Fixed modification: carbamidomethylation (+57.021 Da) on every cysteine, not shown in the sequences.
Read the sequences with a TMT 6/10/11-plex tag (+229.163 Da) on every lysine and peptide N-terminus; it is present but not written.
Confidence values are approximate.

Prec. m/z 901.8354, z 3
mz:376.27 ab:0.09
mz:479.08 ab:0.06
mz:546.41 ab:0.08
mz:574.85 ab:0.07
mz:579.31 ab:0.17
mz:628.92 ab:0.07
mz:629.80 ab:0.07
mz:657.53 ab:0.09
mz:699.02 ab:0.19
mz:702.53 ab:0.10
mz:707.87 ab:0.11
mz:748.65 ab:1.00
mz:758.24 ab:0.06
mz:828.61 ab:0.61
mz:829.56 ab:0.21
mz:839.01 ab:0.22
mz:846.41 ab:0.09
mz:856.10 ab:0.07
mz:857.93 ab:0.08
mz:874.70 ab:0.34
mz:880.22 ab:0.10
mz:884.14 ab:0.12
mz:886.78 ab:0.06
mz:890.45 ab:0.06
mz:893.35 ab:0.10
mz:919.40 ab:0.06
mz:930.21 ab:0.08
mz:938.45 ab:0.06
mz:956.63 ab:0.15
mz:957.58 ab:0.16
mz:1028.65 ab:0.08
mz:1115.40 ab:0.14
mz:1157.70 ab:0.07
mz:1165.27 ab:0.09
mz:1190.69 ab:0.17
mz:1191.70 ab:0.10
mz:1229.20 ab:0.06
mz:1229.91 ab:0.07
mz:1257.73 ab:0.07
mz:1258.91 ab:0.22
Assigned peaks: 376.27 -> y1 | 546.41 -> y3 | 828.61 -> y6 | 956.63 -> y7 | 479.08 -> y7++ | 1190.69 -> y9 | 702.53 -> b5 | 1157.70 -> b10 | 579.31 -> b10++ | 628.92 -> b11++ | 657.53 -> b12++ | 707.87 -> b13++ | 839.01 -> b15++ | 874.70 -> b16++ | 1115.40 -> b21++ | 699.02 -> b13-H2O++ | 748.65 -> b14-H2O++ | 829.56 -> y6 isotope | 1191.70 -> y9 isotope
Possible sequences: {"SQVASPMAGVVGTVYAQPGQAVK": "probable, 90%"}
Modifications: only the fixed ones
Calculated mass: 2702.4831 Da
Share of listed intensity explained: 68%
From protein: acetyl-CoA carboxytransferase (PAPYR_5624, A0ABQ8UHD7)
Position in protein: 1272-1294
Protein's organism: Paratrimastix pyriformis
Measured neutral mass: 2702.484 Da

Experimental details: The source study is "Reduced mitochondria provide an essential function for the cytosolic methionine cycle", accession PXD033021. Biological source: Paratrimastix pyriformis. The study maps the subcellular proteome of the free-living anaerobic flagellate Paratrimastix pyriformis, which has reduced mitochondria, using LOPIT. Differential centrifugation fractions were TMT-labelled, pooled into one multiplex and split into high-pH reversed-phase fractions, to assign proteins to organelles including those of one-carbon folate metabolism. Digestion of the proteins employed trypsin. Note that the data were acquired on Orbitrap Fusion with CID fragmentation. Fragment m/z values are accurate only to about 0.5.